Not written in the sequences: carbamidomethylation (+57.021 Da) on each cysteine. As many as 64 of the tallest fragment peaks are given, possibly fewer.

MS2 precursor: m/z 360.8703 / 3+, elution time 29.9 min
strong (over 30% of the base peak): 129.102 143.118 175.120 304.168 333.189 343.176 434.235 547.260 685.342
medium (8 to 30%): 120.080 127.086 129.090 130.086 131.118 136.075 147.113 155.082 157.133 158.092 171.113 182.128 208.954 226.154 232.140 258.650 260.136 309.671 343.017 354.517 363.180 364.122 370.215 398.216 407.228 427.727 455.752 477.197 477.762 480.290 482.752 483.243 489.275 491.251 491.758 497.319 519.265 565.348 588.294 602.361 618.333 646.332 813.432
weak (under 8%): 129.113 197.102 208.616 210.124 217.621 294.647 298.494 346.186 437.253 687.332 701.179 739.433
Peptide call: VAPKPPQMGR
Est. probability: 99%
PTMs: none | Elemental formula: C47H81N15O12S | Calculated mass: 1079.5910 Da | Matched intensity: 34% | Backbone bonds with an ion: 7 of 9 | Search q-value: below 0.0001 | Precursor neutral mass: 1079.589 Da
Peak assignments:
129.11 → immonium R
143.12 → a2
158.09 → y1-NH3
171.11 → b2
175.12 → y1
232.14 → y2
294.65 → y5 2+
304.17 → y8 3+
343.18 → y6 2+
363.18 → y3
407.23 → y7 2+
455.75 → y8 2+
482.75 → y9-NH3 2+
588.29 → y5
685.34 → y6
813.43 → y7
Likely interfering peptide: GREFGVTTGR/3 at m/z 360.52, with y3 333.19, y4 434.24, b5 547.26, b6 646.33

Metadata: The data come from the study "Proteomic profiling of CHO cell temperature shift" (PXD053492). In terms of species, the sample is from Cricetulus griseus. Proteolysis was carried out with trypsin. Fragmentation: HCD; instrument: Orbitrap Eclipse.